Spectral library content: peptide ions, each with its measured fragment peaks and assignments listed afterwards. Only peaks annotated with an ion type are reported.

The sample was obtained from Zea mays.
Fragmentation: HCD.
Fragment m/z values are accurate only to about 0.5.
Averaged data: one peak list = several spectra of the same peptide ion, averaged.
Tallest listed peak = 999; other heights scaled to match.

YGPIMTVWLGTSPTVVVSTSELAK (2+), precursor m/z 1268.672
129.28 118 y1-H2O / 314.28 112 y3-NH3 / 403.29 434 a4 / 431.28 227 b4 / 534.34 161 a5
547.40 149 y5 / 562.35 192 b5 / 645.37 252 b6-H2O / 648.44 181 y6 / 663.49 125 b6
735.52 435 y7 / 736.43 155 y7 13C / 744.50 338 b7-H2O / 745.52 155 b7-H2O 13C / 762.46 108 b7
834.53 352 y8 / 835.51 139 y8 13C / 930.61 142 b8-H2O / 933.58 361 y9 / 934.67 108 y9 13C
948.59 160 b8 / 1043.64 110 b9-H2O / 1061.63 193 b9 / 1230.81 532 y12 / 1231.81 295 y12 13C
1317.83 288 y13 / 1318.79 194 y13 13C / 1418.88 270 y14 / 1419.91 121 y14 13C / 1457.88 128 y15-H2O
1475.91 999 y15 / 1476.90 694 y15 13C / 1588.99 401 y16 / 1589.94 259 y16 13C / 1775.10 419 y17
1776.05 468 y17 13C
P(correct): 0.99

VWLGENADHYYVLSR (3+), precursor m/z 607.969
158.16 46 y1-NH3 / 159.14 177 Imm-W / 175.20 94 y1 / 258.23 371 a2 / 262.18 89 y2
286.23 404 b2 / 375.33 148 y3 / 469.41 137 y7²⁺ / 474.40 130 y4 / 527.04 41 y8²⁺
562.51 61 y9²⁺ / 619.40 145 y10²⁺ or y5-H2O / 637.46 284 y5 / 638.48 82 y5 13C / 675.12 89 b11²⁺ or y11-H2O²⁺
684.07 102 y11²⁺ / 712.64 856 y12²⁺ / 769.19 999 y13²⁺ / 800.58 332 y6 / 801.53 122 y6 13C
862.21 105 y14²⁺ / 937.61 299 y7 / 938.59 140 y7 13C / 1052.60 212 y8 / 1053.60 96 y8 13C
1123.61 98 y9 / 1124.60 53 y9 13C / 1237.66 67 y10 / 1238.67 37 y10 13C / 1423.77 46 y12
P(correct): 0.99

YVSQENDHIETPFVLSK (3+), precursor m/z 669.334
136.03 999 Imm-Y / 147.13 96 y1 / 216.13 100 y2-H2O / 234.21 213 y2 / 235.18 831 a2
245.17 35 b2-H2O / 263.18 123 b2 / 347.28 176 y3 / 446.41 57 y4 / 586.13 57 y10²⁺
650.10 80 b11-H2O²⁺ / 690.53 149 y6 / 765.09 109 y13²⁺ / 791.55 83 y7 / 829.07 34 y14²⁺
872.75 717 y15²⁺ / 920.60 123 y8 / 1033.68 71 y9 / 1034.68 41 y9 13C / 1170.73 49 y10
1298.65 80 b11-H2O / 1510.84 50 y13-H2O
P(correct): 0.99

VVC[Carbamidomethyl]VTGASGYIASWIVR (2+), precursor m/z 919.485
135.99 158 Imm-Y / 171.15 223 a2 / 341.23 61 b3-H2O / 359.22 548 b3 / 387.27 164 y3
531.34 93 a5 / 588.44 98 a6 / 616.35 70 b6 / 660.47 177 y5 / 844.60 267 y7
845.61 94 y7 13C / 1007.68 187 y8 / 1008.69 60 y8 13C / 1064.66 467 y9 / 1065.67 223 y9 13C
1151.68 753 y10 / 1152.68 329 y10 13C / 1222.73 292 y11 / 1279.76 769 y12 / 1280.77 382 y12 13C
1380.80 999 y13 / 1381.82 556 y13 13C / 1479.89 248 y14 / 1480.87 127 y14 13C / 1639.94 84 y15
1640.99 48 y15 13C
P(correct): 0.99